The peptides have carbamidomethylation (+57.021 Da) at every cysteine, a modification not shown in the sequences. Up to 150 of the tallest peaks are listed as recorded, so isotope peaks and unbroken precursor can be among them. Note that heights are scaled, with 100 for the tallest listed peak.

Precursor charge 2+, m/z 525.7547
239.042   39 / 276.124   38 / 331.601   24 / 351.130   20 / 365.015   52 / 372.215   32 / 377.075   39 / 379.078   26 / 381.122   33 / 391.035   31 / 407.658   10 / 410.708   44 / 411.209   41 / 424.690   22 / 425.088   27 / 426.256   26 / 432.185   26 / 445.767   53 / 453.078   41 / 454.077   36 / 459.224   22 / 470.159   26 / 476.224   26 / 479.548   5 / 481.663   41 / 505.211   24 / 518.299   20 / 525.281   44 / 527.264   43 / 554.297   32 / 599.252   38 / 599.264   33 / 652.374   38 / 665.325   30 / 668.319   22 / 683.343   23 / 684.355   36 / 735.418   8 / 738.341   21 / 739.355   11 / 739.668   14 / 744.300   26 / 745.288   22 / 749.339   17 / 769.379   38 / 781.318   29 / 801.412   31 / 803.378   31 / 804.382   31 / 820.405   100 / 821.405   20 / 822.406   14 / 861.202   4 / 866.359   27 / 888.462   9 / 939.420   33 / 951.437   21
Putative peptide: VMHEEHLR
Estimated confidence: very high, 98%
Elemental formula: C44H71N15O13S
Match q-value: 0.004
Measured neutral mass: 1049.495 Da
Order not shown by the fragments: E5-R8
Annotation: y6 2+ 410.71; y6 2+ isotope 411.21; y7 2+ 476.22; y4 554.30; y5-H2O 665.33; y5 683.34; y6-NH3 803.38; y6-NH3 isotope 804.38; y6 820.41; y6 isotope 821.41; y6 2nd isotope 822.41; y7 951.44

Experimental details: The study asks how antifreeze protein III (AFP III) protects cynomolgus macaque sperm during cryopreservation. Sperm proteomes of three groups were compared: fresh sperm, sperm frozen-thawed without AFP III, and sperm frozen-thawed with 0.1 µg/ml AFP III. Conditions of this sample: organism: Macaca fascicularis; material: sperm. Digestion enzyme: trypsin. Acquisition was done on timsTOF Pro.